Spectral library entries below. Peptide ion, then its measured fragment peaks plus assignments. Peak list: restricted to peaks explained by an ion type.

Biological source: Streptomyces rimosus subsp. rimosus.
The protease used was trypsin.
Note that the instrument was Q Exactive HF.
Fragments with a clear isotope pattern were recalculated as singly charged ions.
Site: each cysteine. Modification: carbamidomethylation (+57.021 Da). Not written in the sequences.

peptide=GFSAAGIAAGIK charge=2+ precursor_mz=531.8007
84.081 6 immonium K-NH3
86.097 52 immonium L/I
120.081 66 immonium F
129.102 9 y1-H2O
130.086 6 y1-NH3
131.083 14 SA-CO internal
143.118 7 GI-CO internal
147.113 14 y1
159.076 18 SA internal
171.112 7 GI internal
177.103 100 a2
185.128 5 IA internal
200.102 5 AAG internal
205.098 39 b2
212.103 5 SAA-H2O internal
230.113 5 SAA internal
235.107 5 FS internal
242.149 9 AGI internal
274.119 41 b3-H2O
287.134 7 SAAG internal
292.128 11 b3
313.186 6 AAGI internal
317.219 16 y3
345.156 14 b4-H2O
388.255 20 y4
459.294 28 y5
572.376 7 y6
629.402 48 y7
700.436 54 y8
771.477 15 y9
858.508 29 y10
Probability: 0.99

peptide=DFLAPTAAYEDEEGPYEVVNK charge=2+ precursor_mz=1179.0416
171.113 6 PT-CO internal
181.096 7 PT-H2O internal
199.107 6 PT internal
235.108 36 a2
244.130 5 y2-NH3
252.135 16 APT-H2O internal
261.156 29 y2
263.103 100 b2
270.144 23 APT internal
313.188 6 VVN internal
341.183 26 APTA internal
348.191 5 a3
360.227 17 y3
376.188 73 b3
390.169 6 PYE internal
447.225 10 b4
459.293 17 y4
588.331 12 y5
848.456 18 y7
905.472 44 y8
1017.496 5 y9-NH3
1034.521 10 y9
1163.560 20 y10
1170.046 5 p-H2O 2+
1278.582 26 y11
1407.633 31 y12
1552.675 8 y13-H2O
1570.696 49 y13
1641.742 42 y14
1712.753 10 y15
1813.825 7 y16
1893.851 6 y17-NH3
1910.873 100 y17
1981.881 9 y18
Probability: 0.99

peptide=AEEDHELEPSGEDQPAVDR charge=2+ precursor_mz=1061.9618
253.093 2 DH internal
267.109 3 HE internal
290.146 4 y2
380.193 1 HEL internal
382.136 4 EDH internal
389.215 2 y3
495.220 1 DHEL internal
509.237 3 HELE internal
511.179 3 EEDH internal
540.277 1 y5-NH3
554.221 12 a5
557.305 13 y5
564.205 1 b5-H2O
582.216 16 b5
667.354 2 y6-H2O
668.337 5 y6-NH3
683.264 9 a6
685.364 24 y6
693.248 3 b6-H2O
711.259 37 b6
796.348 5 a7
800.392 5 y7
806.330 3 b7-H2O
824.343 26 b7
839.888 6 y15 2+
925.390 5 a8
929.434 1 y8
935.375 5 b8-H2O
953.387 48 b8
986.455 5 y9
1073.489 5 y10
1152.525 5 y11-H2O
1170.541 100 y11
1281.573 6 y12-H2O
1299.584 26 y12
1412.668 31 y13
1438.562 7 b13
1523.698 3 y14-H2O
1541.711 17 y14
1566.632 5 b14
1660.758 1 y15-H2O
1793.800 3 y16
1922.831 2 y17
Probability: 0.99